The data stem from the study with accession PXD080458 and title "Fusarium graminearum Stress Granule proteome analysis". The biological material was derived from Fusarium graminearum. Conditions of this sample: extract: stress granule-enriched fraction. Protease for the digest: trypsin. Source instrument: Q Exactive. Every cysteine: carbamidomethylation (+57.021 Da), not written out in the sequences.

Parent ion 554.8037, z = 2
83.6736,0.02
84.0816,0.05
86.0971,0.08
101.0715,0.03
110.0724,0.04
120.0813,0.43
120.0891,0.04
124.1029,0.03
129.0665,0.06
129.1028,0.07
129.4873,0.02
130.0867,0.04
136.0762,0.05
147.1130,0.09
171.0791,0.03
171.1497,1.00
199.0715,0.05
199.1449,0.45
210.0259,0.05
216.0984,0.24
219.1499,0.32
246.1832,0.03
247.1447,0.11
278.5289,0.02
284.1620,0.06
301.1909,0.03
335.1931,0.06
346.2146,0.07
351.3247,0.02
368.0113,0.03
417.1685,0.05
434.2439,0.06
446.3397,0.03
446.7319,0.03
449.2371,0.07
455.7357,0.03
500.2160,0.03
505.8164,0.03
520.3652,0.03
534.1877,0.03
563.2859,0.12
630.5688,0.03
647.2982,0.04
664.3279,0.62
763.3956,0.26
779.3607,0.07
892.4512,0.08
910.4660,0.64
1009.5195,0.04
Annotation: 147.1130 = y1+; 335.1931 = y3+; 449.2371 = y4+; 563.2859 = y5+; 664.3279 = y6+; 763.3956 = y7+; 910.4660 = y8+; 455.7357 = y8++; 199.1449 = b2+; 346.2146 = b3+; 129.1028 = y1-H2O+; 130.0867 = y1-NH3+; 647.2982 = y6-NH3+; 892.4512 = y8-H2O+; 446.7319 = y8-H2O++; 171.1497 = a2+; 216.0984 = int(TN); 219.1499 = int(VF-CO); 247.1447 = int(VF); 84.0816 = Imm-K-NH3; 120.0813 = Imm-F
Shortlist: {"VVFVTNNSTK": "99%"}
Explained intensity: 82%; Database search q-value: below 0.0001; Precursor neutral mass: 1107.593 Da; Stretches of unproven order: S8-T9